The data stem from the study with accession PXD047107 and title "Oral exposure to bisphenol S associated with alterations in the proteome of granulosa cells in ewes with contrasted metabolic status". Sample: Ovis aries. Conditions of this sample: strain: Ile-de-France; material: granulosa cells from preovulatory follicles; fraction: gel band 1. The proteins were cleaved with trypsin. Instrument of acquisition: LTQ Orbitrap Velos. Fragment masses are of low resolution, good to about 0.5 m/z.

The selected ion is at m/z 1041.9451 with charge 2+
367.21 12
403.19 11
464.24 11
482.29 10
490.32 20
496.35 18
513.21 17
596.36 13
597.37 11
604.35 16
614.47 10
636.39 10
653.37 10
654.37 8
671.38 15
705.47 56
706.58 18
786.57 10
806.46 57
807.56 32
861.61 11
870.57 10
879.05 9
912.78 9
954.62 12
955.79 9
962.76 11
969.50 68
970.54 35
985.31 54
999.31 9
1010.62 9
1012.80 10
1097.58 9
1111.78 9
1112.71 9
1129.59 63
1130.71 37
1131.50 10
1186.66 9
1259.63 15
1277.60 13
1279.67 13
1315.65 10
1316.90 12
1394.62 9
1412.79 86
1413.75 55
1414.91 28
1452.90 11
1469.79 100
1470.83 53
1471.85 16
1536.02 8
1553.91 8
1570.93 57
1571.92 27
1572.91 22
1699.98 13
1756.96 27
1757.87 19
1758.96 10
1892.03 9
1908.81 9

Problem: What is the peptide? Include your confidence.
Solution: NPDGETGPWC[Carbamidomethyl]YTTNSEVR
Certainty: confident, 99%

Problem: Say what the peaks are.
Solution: 403.19: y3, 490.32: y4, 604.35: y5, 705.47: y6, 806.46: y7, 969.50: y8, 1129.59: y9, 1315.65: y10, 1412.79: y11, 1469.79: y12, 1570.93: y13, 1699.98: y14, 1756.96: y15, 879.05: y15^2, 985.31: y17^2, 513.21: b5, 614.47: b6, 671.38: b7, 954.62: b9, 1277.60: b11, 1908.81: b17, 1394.62: y11-H2O, 367.21: b4-NH3, 496.35: b5-NH3, 596.36: b6-H2O, 653.37: b7-H2O, 1097.58: b10-NH3, 1259.63: b11-H2O, 706.58: y6 13C, 807.56: y7 13C, 955.79: b9 13C, 970.54: y8 13C, 1130.71: y9 13C, 1413.75: y11 13C, 1470.83: y12 13C, 1571.92: y13 13C, 1757.87: y15 13C

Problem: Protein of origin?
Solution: Plasminogen (JEQ12_018991, A0A836D3E0), residues 397 to 414.